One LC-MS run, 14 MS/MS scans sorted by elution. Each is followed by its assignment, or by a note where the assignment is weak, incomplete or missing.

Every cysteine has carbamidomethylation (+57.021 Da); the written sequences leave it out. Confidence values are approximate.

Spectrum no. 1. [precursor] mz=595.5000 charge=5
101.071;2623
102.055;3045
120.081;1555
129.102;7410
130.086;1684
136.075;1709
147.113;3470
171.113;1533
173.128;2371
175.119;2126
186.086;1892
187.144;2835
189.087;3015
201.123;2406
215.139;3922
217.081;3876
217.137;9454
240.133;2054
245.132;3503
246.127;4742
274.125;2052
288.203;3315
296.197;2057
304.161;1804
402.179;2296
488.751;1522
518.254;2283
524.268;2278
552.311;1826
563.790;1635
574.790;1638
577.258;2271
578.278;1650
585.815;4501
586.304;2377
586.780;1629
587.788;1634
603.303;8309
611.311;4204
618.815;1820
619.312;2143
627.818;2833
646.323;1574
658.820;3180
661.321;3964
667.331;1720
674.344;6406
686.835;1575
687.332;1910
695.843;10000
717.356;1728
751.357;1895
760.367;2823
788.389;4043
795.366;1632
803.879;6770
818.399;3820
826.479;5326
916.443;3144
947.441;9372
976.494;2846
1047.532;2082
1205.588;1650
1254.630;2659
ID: LTVENSPKQEAGISEGQGTAGEEEEKKK (prob. 90%)
Mods: none; Chemical formula: C123H205N35O50; Protein's organism: Homo sapiens
Explained peaks:
147.113 → y1
976.494 → y8
488.751 → y8++
1047.532 → y9
524.268 → y9++
574.790 → y10++
1205.588 → y11
603.303 → y11++
667.331 → y12++
695.843 → y13++
760.367 → y14++
803.879 → y15++
215.139 → b2
563.790 → b10++
1254.630 → b12
627.818 → b12++
129.102 → y1-H2O
130.086 → y1-NH3
658.820 → y12-NH3++
686.835 → y13-H2O++
687.332 → y13-NH3++
751.357 → y14-H2O++
795.366 → y15-NH3++
296.197 → b3-H2O
618.815 → b12-H2O++
187.144 → a2
611.311 → int PKQEAG
101.071 → imm(Q)
102.055 → imm(E)
619.312 → b12-H2O++ isotope

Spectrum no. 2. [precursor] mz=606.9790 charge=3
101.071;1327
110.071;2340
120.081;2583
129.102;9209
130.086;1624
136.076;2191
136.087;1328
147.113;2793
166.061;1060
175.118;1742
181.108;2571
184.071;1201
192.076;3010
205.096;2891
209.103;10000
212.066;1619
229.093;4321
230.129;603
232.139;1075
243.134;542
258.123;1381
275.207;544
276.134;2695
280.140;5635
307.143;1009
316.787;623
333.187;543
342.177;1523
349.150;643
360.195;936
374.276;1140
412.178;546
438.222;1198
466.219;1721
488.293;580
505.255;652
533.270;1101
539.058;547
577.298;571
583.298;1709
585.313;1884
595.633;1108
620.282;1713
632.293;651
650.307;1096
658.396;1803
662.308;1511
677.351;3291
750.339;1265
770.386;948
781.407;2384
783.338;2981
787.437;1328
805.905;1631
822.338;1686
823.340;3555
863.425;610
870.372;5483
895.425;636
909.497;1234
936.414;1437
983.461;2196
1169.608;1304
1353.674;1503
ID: AHAWPSPYKDYEVKK (prob. 99%)
Mods: none; Chemical formula: C86H123N21O23; Protein's organism: Homo sapiens
Explained peaks:
147.113 → y1
275.207 → y2
374.276 → y3
781.407 → y6
909.497 → y7
1169.608 → y9
585.313 → y9++
677.351 → y11++
770.386 → y12++
805.905 → y13++
583.298 → y14+++
209.103 → b2
280.140 → b3
466.219 → b4
650.307 → b6
129.102 → y1-H2O
130.086 → y1-NH3
632.293 → b6-H2O
181.108 → a2
438.222 → a4
110.071 → imm(H)
136.076 → imm(Y)

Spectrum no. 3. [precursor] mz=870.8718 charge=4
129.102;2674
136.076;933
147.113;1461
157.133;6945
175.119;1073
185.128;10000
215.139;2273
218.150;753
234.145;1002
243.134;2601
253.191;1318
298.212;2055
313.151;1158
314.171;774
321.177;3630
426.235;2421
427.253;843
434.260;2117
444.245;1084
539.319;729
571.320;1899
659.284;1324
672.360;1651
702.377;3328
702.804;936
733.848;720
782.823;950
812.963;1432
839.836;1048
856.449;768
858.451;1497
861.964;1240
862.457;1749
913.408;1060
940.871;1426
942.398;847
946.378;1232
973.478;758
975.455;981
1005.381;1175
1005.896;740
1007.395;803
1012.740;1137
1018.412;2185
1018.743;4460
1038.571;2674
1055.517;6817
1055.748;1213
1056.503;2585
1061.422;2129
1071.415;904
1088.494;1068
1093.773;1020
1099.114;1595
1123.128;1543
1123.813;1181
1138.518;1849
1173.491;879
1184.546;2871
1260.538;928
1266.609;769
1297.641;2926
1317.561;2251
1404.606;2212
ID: IALESEGRPEEQMESDNCSGGDDDWTHLSSK isolated at M+1 (prob. 90%)
Mods: only the fixed ones; Chemical formula: C140H215N41O59S2; Protein's organism: Homo sapiens
Explained peaks:
147.113 → y1
234.145 → y2
321.177 → y3
434.260 → y4
571.320 → y5
672.360 → y6
858.451 → y7
973.478 → y8
1088.494 → y9
1260.538 → y11
1317.561 → y12
659.284 → y12++
1404.606 → y13
702.804 → y13++
782.823 → y14++
839.836 → y15++
940.871 → y17++
1005.381 → y18++
946.378 → y25+++
1018.412 → y27+++
1061.422 → y28+++
1099.114 → y29+++
185.128 → b2
298.212 → b3
427.253 → b4
856.449 → b8
129.102 → y1-H2O
157.133 → a2
215.139 → int LE-CO
243.134 → int LE
314.171 → int ALE
1018.743 → y27+++ isotope

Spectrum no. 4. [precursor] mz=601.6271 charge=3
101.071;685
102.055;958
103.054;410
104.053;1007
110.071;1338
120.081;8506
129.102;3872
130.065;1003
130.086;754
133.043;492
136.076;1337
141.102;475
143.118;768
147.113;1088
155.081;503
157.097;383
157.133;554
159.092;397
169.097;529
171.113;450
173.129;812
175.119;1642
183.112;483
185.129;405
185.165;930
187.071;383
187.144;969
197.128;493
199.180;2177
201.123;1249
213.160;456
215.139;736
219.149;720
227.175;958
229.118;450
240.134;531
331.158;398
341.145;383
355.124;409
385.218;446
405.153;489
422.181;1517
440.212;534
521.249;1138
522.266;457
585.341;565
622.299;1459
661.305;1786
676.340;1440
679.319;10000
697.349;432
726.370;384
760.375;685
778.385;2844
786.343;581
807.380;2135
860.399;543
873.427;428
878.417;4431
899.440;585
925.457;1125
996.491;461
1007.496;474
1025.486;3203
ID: KGFGGTAGMAFVGTVCSR (prob. 99%)
Mods: only the fixed ones; Chemical formula: C77H123N23O23S2; Protein's organism: Homo sapiens
Explained peaks:
175.119 → y1
422.181 → y3
521.249 → y4
622.299 → y5
679.319 → y6
778.385 → y7
925.457 → y8
996.491 → y9
676.340 → b8
807.380 → b9
878.417 → b10
1025.486 → b11
405.153 → y3-NH3
661.305 → y6-H2O
331.158 → y6-H2O++
760.375 → y7-H2O
169.097 → b2-NH3
860.399 → b10-H2O
129.102 → int VG-CO
157.097 → int VG
173.129 → int TV-CO
183.112 → int TV-H2O
201.123 → int TV
104.053 → imm(M)
120.081 → imm(F)
133.043 → imm(C(cam))

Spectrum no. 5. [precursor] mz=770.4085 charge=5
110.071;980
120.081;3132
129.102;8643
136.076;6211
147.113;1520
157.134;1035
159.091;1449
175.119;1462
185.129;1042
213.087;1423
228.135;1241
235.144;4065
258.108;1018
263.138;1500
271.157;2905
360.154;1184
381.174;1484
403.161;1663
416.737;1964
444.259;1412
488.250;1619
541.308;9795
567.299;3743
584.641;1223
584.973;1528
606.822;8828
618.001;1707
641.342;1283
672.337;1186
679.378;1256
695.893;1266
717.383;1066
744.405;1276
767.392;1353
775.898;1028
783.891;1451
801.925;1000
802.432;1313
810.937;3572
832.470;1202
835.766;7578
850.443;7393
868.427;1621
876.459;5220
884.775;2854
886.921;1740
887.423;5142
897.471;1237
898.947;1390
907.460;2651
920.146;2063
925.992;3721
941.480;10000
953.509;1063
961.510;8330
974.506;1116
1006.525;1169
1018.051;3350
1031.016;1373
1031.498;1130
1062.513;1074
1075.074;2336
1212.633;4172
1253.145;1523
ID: KKLEEERHNLITEMVALNPDFKPPADYKPPATR (prob. 90%)
Mods: none; Chemical formula: C172H275N47O51S; Protein's organism: Homo sapiens
Explained peaks:
175.119 → y1
444.259 → y4
541.308 → y5
271.157 → y5++
832.470 → y7
416.737 → y7++
1212.633 → y11
606.822 → y11++
744.405 → y13++
850.443 → y15++
567.299 → y15+++
907.460 → y16++
129.102 → b2++
695.893 → b11++
810.937 → b13++
876.459 → b14++
584.641 → b14+++
925.992 → b15++
961.510 → b16++
641.342 → b16+++
1018.051 → b17++
1075.074 → b18++
898.947 → y16-NH3++
802.432 → b13-NH3++
157.134 → int AL-CO
185.129 → int AL
213.087 → int PD
228.135 → int NL
360.154 → int PDF
381.174 → int PPAD
488.250 → int PDFK
672.337 → int PPADYK
110.071 → imm(H)
120.081 → imm(F)
136.076 → imm(Y)
584.973 → b14+++ isotope

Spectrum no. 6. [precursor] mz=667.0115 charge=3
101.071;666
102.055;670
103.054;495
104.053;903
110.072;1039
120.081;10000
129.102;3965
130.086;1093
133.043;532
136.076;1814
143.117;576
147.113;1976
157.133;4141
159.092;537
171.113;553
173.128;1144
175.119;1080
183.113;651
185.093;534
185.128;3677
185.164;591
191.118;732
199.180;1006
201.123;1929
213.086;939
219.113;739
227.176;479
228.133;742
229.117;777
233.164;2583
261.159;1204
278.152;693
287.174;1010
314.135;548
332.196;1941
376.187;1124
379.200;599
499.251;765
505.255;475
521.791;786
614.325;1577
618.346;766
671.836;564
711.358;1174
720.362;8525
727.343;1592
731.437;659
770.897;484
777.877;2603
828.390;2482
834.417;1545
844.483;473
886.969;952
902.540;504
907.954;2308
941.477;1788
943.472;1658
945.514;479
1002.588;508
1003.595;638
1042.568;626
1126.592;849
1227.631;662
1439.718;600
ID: LAFLDPDTGKLTGGSFTMK (prob. 99%)
Mods: none; Chemical formula: C90H143N21O28S; Protein's organism: Homo sapiens
Explained peaks:
147.113 → y1
278.152 → y2
379.200 → y3
727.343 → y7
828.390 → y8
941.477 → y9
1126.592 → y11
1227.631 → y12
614.325 → y12++
671.836 → y13++
1439.718 → y14
720.362 → y14++
777.877 → y15++
834.417 → y16++
907.954 → y17++
943.472 → y18++
185.128 → b2
332.196 → b3
129.102 → y1-H2O
130.086 → y1-NH3
711.358 → y14-H2O++
157.133 → a2
185.093 → int DP-CO
191.118 → int AF-CO
201.123 → int LD-CO
213.086 → int DP
219.113 → int AF
229.117 → int LD
233.164 → int FL-CO
261.159 → int FL
314.135 → int PDT
376.187 → int FLD
499.251 → int PDTGK
104.053 → imm(M)
120.081 → imm(F)

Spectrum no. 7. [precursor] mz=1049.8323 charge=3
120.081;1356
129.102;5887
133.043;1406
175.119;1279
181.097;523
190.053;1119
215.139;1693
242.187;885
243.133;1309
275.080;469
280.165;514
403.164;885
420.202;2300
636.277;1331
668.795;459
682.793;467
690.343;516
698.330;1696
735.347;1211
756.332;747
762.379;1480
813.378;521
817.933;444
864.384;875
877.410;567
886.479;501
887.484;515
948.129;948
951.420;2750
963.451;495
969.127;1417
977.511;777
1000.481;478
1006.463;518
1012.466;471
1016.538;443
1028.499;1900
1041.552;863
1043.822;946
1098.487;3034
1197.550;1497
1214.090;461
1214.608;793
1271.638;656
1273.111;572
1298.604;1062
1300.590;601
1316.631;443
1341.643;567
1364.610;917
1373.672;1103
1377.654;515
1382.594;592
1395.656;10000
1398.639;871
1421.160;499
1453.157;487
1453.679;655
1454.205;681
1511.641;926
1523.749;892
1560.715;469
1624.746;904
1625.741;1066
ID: LECGGSAM(ox)EDKGLFIKPTVFSEVTDNMR (prob. 99%)
Mods: oxidation on M8; Chemical formula: C134H215N35O46S3; Protein's organism: Homo sapiens
Explained peaks:
175.119 → y1
420.202 → y3
636.277 → y5
735.347 → y6
864.384 → y7
951.420 → y8
1098.487 → y9
1197.550 → y10
1298.604 → y11
1395.656 → y12
698.330 → y12++
1523.749 → y13
762.379 → y13++
977.511 → y17++
1041.552 → y18++
969.127 → y26+++
243.133 → b2
403.164 → b3
682.793 → b13++
1511.641 → b14
756.332 → b14++
1624.746 → b15
1377.654 → y12-H2O
1300.590 → b13-CH4SO
215.139 → a2
1028.499 → parent-CH4SO+++
1043.822 → parent-H2O+++
242.187 → int IK
275.080 → int CGG
120.081 → imm(F)
133.043 → imm(C(cam))
1625.741 → b15 isotope

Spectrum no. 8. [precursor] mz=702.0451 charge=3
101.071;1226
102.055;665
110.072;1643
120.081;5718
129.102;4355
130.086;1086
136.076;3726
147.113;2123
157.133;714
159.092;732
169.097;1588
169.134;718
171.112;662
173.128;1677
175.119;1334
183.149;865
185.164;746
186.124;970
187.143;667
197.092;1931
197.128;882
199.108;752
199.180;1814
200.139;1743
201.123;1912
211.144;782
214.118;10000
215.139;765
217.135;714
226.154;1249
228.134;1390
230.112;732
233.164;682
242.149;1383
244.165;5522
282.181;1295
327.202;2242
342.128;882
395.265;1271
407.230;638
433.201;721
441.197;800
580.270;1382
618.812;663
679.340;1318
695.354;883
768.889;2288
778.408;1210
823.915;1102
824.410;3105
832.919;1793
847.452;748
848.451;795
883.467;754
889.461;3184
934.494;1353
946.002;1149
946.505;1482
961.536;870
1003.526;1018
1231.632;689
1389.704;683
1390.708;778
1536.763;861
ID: VNIIQFGTGYKELFSYPK (prob. 99%)
Mods: none; Chemical formula: C101H150N22O27; Protein's organism: Homo sapiens
Explained peaks:
147.113 → y1
244.165 → y2
407.230 → y3
1231.632 → y10
1389.704 → y12
695.354 → y12++
1536.763 → y13
768.889 → y13++
832.919 → y14++
889.461 → y15++
946.002 → y16++
214.118 → b2
327.202 → b3
129.102 → y1-H2O
130.086 → y1-NH3
226.154 → y2-H2O
823.915 → y14-H2O++
824.410 → y14-NH3++
197.092 → b2-NH3
186.124 → a2
200.139 → int NI-CO
228.134 → int NI
242.149 → int IQ
101.071 → imm(Q)
102.055 → imm(E)
120.081 → imm(F)
136.076 → imm(Y)
946.505 → y16++ isotope
1390.708 → y12 isotope

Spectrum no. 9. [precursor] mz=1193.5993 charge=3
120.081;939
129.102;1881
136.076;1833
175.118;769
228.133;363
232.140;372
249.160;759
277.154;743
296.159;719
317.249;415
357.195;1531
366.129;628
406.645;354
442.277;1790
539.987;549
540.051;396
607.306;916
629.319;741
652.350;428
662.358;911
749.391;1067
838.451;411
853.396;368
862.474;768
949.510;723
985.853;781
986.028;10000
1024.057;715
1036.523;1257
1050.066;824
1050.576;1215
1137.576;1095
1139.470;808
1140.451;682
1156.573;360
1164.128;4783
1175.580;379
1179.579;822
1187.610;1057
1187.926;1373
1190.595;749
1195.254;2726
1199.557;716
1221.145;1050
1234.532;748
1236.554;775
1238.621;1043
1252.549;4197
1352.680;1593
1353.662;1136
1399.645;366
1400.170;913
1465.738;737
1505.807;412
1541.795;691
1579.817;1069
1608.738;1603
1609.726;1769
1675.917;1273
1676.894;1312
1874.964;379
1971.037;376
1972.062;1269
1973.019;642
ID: (pyro)-QFSYDGTDKNIPMKPPTPLLNTTSSLSGYPLGR (prob. 99%)
Mods: cyclisation to pyroglutamate on the N-terminus; Chemical formula: C160H248N40O51S; Protein's organism: Homo sapiens
Explained peaks:
175.118 → y1
232.140 → y2
442.277 → y4
662.358 → y6
749.391 → y7
862.474 → y8
949.510 → y9
1036.523 → y10
1137.576 → y11
1238.621 → y12
1352.680 → y13
1465.738 → y14
1675.917 → y16
838.451 → y16++
1971.037 → y19
986.028 → y19++
1050.066 → y20++
1164.128 → y22++
1139.470 → b10
1252.549 → b11
1608.738 → b14
853.396 → b15++
1234.532 → b11-H2O
1187.610 → parent-H2O+++
1187.926 → parent-NH3+++
228.133 → int NI
296.159 → int PPT
357.195 → int PMK
366.129 → int SYD
652.350 → int PMKPPT
120.081 → imm(F)
136.076 → imm(Y)
1050.576 → y20++ isotope

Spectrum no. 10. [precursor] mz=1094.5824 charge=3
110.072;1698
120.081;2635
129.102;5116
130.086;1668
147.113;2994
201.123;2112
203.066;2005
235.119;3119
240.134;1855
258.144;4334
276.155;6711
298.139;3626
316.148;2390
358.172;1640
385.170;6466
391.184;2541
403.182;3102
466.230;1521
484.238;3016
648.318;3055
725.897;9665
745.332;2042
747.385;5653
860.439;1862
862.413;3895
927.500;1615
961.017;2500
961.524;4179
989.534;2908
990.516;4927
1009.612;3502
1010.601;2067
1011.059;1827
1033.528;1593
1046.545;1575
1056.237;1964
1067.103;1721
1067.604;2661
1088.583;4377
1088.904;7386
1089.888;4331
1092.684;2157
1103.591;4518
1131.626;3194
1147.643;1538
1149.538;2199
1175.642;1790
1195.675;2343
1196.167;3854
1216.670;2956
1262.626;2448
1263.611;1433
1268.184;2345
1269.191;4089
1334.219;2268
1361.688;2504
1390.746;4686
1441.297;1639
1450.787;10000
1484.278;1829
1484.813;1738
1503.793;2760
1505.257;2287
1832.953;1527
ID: DSLSVNEFKELVTQQLPHLLKDVGSLDEK (prob. 99%)
Mods: none; Chemical formula: C145H237N37O49; Protein's organism: Homo sapiens
Explained peaks:
147.113 → y1
276.155 → y2
391.184 → y3
648.318 → y6
747.385 → y7
862.413 → y8
990.516 → y9
1103.591 → y10
1216.670 → y11
1450.787 → y13
725.897 → y13++
961.017 → y17++
1067.103 → y19++
1131.626 → y20++
1195.675 → y21++
1269.191 → y22++
1390.746 → y24++
989.534 → y26+++
1056.237 → y28+++
203.066 → b2
316.148 → b3
403.182 → b4
745.332 → b7
1149.538 → b10
1262.626 → b11
1361.688 → b12
1033.528 → b18++
1268.184 → b22++
1503.793 → b27++
129.102 → y1-H2O
130.086 → y1-NH3
258.144 → y2-H2O
298.139 → b3-H2O
385.170 → b4-H2O
484.238 → b5-H2O
1088.583 → parent-H2O+++
1088.904 → parent-NH3+++
201.123 → int SL
235.119 → int PH
358.172 → int TQQ
110.072 → imm(H)
120.081 → imm(F)
961.524 → y17++ isotope
1067.604 → y19++ isotope
1196.167 → y21++ isotope

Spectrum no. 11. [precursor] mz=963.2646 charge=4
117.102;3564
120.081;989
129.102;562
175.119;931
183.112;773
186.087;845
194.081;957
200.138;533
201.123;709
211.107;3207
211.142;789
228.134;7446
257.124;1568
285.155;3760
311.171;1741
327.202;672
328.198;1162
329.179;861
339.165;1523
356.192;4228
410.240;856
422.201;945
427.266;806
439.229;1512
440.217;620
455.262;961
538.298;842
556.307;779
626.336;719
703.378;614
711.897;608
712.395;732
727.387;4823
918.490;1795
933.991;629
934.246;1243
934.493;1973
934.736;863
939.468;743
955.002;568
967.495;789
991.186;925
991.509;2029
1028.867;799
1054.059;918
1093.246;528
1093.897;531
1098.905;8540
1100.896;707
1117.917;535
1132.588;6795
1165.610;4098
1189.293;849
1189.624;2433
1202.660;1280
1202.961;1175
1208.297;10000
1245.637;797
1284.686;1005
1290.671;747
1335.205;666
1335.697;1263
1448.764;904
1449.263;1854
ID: VQGAVTPLLASMISFIDRDGNLELLTRPDTPPWAR (prob. 90%)
Mods: none; Chemical formula: C172H277N47O51S; Protein's organism: Homo sapiens
Explained peaks:
175.119 → y1
626.336 → y5
727.387 → y6
939.468 → y8
711.897 → y12++
918.490 → y16++
1054.059 → y18++
967.495 → y25+++
991.186 → y26+++
1028.867 → y27+++
1098.905 → y29+++
1132.588 → y30+++
1165.610 → y31+++
1189.293 → y32+++
1208.297 → y33+++
228.134 → b2
285.155 → b3
356.192 → b4
455.262 → b5
556.307 → b6
703.378 → y12-NH3++
211.107 → b2-NH3
339.165 → b4-NH3
538.298 → b6-H2O
200.138 → a2
328.198 → a4
427.266 → a5
183.112 → int VT-H2O
186.087 → int QG
201.123 → int VT
211.142 → int PL
257.124 → int QGA
329.179 → int GAVT
120.081 → imm(F)
712.395 → y12++ isotope
1189.624 → y32+++ isotope

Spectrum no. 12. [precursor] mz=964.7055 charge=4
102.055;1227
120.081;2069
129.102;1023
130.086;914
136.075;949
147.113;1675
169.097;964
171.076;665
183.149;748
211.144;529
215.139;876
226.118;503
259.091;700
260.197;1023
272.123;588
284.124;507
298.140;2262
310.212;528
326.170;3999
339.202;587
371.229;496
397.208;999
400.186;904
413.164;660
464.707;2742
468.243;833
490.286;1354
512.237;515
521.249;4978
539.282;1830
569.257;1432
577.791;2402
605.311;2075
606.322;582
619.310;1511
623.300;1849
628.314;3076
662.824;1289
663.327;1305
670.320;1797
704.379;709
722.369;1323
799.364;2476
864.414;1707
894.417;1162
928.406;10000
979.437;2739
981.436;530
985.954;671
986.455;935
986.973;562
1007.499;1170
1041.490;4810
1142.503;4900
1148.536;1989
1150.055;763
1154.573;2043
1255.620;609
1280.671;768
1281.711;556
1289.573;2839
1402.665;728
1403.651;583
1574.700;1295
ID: (ac)-QGLEAMEEILTSSEPLDPAEVGDLFYDCVDTEIK (prob. 90%)
Mods: acetylation on the N-terminus; Chemical formula: C167H259N37O63S2; Protein's organism: Homo sapiens
Explained peaks:
147.113 → y1
260.197 → y2
490.286 → y4
605.311 → y5
704.379 → y6
864.414 → y7
979.437 → y8
1142.503 → y9
1289.573 → y10
1402.665 → y11
1574.700 → y13
985.954 → y17++
1148.536 → y20++
171.076 → b1
129.102 → y1-H2O
130.086 → y1-NH3
371.229 → y3-H2O
272.123 → int VGD
284.124 → int DPA
298.140 → int PAE
326.170 → int PLD
397.208 → int LDPA
413.164 → int DPAE
569.257 → int PAEVGD
623.300 → int PLDPAE
102.055 → imm(E)
120.081 → imm(F)
136.075 → imm(Y)
986.455 → y17++ isotope

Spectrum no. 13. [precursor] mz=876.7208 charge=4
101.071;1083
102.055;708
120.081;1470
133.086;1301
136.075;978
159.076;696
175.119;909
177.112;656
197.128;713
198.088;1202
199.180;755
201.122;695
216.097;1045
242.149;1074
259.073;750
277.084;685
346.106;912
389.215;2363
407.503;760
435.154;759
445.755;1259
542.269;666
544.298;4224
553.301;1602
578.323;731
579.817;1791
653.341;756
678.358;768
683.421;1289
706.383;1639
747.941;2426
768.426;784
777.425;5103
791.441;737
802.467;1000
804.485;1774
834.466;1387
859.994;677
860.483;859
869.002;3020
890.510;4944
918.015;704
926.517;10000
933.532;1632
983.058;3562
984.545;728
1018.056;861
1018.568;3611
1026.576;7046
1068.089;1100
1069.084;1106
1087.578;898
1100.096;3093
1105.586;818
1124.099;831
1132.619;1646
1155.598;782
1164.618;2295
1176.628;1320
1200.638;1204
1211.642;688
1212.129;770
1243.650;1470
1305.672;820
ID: VPGPVQQALQSAEM(ox)SLDEIEQVILVGGATRVPR (prob. 60%); or PVGPVQQALQSAEM(ox)SLDEIEQVILVGGATRVPR (prob. 35%)
These differ by one swap of neighbours.
Explained peaks (best match):
175.119 → y1
683.421 → y13++
747.941 → y14++
804.485 → y15++
869.002 → y16++
926.517 → y17++
983.058 → y18++
1026.576 → y19++
1100.096 → y20++
1164.618 → y21++
1243.650 → y23++
197.128 → b2
578.323 → b6
706.383 → b7
777.425 → b8
890.510 → b9
1018.568 → b10
1105.586 → b11
1176.628 → b12
1305.672 → b13
859.994 → y16-H2O++
860.483 → y16-NH3++
918.015 → y17-NH3++
1018.056 → y19-NH3++
1068.089 → y20-CH4SO++
1132.619 → y21-CH4SO++
1155.598 → y21-H2O++
1211.642 → y23-CH4SO++
1087.578 → b11-H2O
159.076 → int SA
198.088 → int QS-H2O
201.122 → int SL
216.097 → int QS
242.149 → int LQ
259.073 → int EM(ox)-H2O
277.084 → int EM(ox)
435.154 → int SAEM(ox)
101.071 → imm(Q)
102.055 → imm(E)

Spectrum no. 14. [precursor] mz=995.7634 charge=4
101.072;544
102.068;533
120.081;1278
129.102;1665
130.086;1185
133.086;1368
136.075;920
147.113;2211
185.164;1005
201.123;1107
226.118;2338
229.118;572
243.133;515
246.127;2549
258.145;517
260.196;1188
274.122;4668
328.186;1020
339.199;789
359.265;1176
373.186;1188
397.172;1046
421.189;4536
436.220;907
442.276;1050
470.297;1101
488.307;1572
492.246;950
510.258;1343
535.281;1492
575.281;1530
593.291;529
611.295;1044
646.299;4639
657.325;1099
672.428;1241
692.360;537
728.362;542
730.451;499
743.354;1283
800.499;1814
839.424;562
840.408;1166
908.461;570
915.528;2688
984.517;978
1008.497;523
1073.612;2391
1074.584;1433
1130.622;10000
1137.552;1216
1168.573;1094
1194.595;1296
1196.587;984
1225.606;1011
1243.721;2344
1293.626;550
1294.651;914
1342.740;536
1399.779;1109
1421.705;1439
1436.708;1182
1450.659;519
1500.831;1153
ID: CIFPQPPPAETVTNCADGGVLGVVTGVLGCLQALEVLK (prob. 90%)
Mods: only the fixed ones; Chemical formula: C175H287N45O54S3; Protein's organism: Homo sapiens
Explained peaks:
147.113 → y1
260.196 → y2
359.265 → y3
488.307 → y4
672.428 → y6
1073.612 → y9
1130.622 → y10
1243.721 → y11
1500.831 → y14
274.122 → b2
421.189 → b3
646.299 → b5
743.354 → b6
840.408 → b7
1008.497 → b9
1137.552 → b10
129.102 → y1-H2O
130.086 → y1-NH3
470.297 → y4-H2O
246.127 → a2
201.123 → int TV
226.118 → int PQ
229.118 → int EV
243.133 → int LE
258.145 → int VTG
373.186 → int FPQ
492.246 → int PPPAE
593.291 → int PPPAET
101.072 → imm(Q)
120.081 → imm(F)

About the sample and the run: The sample under study is from Homo sapiens. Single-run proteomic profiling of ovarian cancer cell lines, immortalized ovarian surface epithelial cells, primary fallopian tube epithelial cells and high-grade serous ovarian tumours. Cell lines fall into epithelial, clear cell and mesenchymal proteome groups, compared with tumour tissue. Experimental condition: material: cell line; strain: OVCA433. The peptides come from proteins digested with trypsin. Fragmentation | HCD.